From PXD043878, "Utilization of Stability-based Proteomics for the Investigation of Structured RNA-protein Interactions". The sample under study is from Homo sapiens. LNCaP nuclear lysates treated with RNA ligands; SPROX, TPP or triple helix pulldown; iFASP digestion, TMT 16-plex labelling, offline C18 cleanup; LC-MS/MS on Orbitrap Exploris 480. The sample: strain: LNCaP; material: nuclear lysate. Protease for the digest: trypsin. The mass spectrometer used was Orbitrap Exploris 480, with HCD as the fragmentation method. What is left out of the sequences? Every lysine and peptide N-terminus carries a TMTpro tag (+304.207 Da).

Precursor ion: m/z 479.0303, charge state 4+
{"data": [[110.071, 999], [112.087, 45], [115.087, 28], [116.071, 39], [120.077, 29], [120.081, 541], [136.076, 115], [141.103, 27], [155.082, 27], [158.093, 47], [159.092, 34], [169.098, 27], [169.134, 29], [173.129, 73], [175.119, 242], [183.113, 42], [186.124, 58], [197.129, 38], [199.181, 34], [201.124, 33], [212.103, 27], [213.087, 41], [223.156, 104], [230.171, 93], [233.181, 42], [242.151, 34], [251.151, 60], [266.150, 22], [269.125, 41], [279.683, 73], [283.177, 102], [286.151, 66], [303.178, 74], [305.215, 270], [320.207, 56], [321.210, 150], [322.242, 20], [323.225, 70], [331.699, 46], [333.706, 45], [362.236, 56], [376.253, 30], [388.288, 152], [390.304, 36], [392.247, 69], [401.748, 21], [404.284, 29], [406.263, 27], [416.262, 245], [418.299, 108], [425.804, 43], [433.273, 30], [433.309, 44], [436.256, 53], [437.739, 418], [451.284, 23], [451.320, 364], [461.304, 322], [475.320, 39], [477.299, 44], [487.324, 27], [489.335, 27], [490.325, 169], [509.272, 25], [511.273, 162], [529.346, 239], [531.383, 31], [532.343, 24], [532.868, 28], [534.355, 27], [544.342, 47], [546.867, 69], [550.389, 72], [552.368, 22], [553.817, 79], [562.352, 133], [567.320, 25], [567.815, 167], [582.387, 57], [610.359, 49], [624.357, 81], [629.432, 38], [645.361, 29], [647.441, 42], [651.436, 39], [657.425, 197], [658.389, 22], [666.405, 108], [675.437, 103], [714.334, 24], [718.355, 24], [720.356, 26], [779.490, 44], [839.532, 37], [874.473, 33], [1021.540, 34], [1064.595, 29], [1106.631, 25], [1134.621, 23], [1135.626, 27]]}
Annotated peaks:
175.119  y1 +R
303.178  y2 +Q
416.262  y3 +I
529.346  y4 +I
666.405  y5 +H
333.706  y5^2+
779.490  y6 +L
392.247  b1 +S
331.699  b3^2+ +RN
874.473  b5 +PD
437.739  b5^2+
1021.540  b6 +F
511.273  b6^2+
1134.621  b7 +L
567.815  b7^2+
624.357  b8^2+ +L
158.093  y1-17
286.151  y2-17
645.361  b3-17
1106.631  a7
212.103  int NP
213.087  int PD
223.156  int LH-28
242.151  int IQ
251.151  int LH
110.071  imm. H
112.087  imm. R-17
120.081  imm. F
305.215  intact tag
1135.626  b7 isotope
Putative IDs:
* SRNPDFLLHIIQR: almost certain, 99%
Calculated mass: 1912.0968 Da; Precursor mass error: -2.4 ppm; Share of listed intensity explained: 51%; Cleavages seen: 10 of 12; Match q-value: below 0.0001; Taxon: Homo sapiens; Measured neutral mass: 1912.092 Da; Residues whose order the peaks leave open: R2-N3, P4-D5